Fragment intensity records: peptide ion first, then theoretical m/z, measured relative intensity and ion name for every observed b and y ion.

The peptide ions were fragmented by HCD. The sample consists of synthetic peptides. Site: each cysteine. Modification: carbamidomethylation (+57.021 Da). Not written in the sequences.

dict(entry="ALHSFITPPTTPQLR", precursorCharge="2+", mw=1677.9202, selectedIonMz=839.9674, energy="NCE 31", peakList={175.1190: (44, "y1"), 185.1284: (9, "b2"), 288.2030: (12, "y2"), 322.1874: (437, "b3"), 406.7349: (4, "y7++"), 409.2194: (239, "b4"), 455.2613: (24, "y8++"), 513.3143: (77, "y4"), 556.2878: (197, "b5"), 614.3621: (24, "y5"), 669.3719: (147, "b6"), 715.4097: (10, "y6"), 747.9068: (62, "y13++"), 770.4196: (83, "b7"), 804.4489: (5, "y14++"), 812.4625: (80, "y7"), 867.4723: (12, "b8"), 909.5153: (999, "y8"), 964.5251: (4, "b9"), 1010.5629: (535, "y9"), 1123.6470: (300, "y10"), 1166.6205: (5, "b11"), 1270.7155: (208, "y11"), 1357.7474: (272, "y12")})

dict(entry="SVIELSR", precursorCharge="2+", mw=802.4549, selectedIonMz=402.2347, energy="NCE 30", peakList={175.1190: (59, "y1"), 187.1077: (235, "b2"), 262.1510: (47, "y2"), 300.1918: (19, "b3"), 309.1845: (72, "y5++"), 375.2350: (278, "y3"), 429.2344: (7, "b4"), 504.2776: (479, "y4"), 617.3617: (999, "y5"), 716.4301: (9, "y6")})

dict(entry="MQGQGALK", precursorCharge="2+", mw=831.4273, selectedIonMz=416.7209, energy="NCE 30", peakList={147.1128: (208, "y1"), 260.1064: (153, "b2"), 260.1969: (157, "y2"), 317.1278: (15, "b3"), 331.2340: (65, "y3"), 388.2554: (149, "y4"), 516.3140: (16, "y5"), 573.3355: (999, "y6"), 701.3940: (281, "y7")})